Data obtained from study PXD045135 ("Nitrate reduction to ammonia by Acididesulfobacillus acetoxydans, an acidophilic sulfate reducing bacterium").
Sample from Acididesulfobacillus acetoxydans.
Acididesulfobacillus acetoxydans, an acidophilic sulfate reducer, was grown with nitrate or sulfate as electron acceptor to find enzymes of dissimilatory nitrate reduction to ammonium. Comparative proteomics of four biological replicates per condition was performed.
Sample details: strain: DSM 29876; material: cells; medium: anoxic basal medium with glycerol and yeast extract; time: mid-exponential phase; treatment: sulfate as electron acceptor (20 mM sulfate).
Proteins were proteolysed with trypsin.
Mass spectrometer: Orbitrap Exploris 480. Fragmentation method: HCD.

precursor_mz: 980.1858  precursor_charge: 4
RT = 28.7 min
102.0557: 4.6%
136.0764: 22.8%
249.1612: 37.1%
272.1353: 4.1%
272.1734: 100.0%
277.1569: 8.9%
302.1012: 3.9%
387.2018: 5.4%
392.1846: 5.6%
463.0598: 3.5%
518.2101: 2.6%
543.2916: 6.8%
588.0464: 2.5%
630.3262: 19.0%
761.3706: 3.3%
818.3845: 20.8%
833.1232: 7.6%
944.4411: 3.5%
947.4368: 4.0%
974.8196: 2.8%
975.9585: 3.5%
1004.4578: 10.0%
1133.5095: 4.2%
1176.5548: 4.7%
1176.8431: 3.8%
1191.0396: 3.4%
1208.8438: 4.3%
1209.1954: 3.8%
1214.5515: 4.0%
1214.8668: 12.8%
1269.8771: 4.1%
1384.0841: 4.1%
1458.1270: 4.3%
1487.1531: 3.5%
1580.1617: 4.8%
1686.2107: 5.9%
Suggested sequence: LYDGEDVEGFNQKDLKDLM[Oxidation]QEGDEEGEGMSGVDPR - highly likely, 90%
Mods: oxidation on M19; Molecular formula: C162H249N43O66S2; Precursor mass error: +6.4 ppm; Matched intensity: 73%; Protein match: PrkA serine protein kinase C-terminal domain (DEACI_1900, A0A8S0XBH5); Residues: 380-414
Fragment matches:
- 102.06: immonium E
- 136.08: immonium Y
- 249.16: a2
- 272.17: y2
- 277.16: b2
- 302.10: internal DGE
- 387.20: y3
- 392.18: b3
- 543.29: y5
- 630.33: y6
- 761.37: y7
- 818.38: y8
- 947.44: y9
- 1004.46: y10
- 1133.51: y11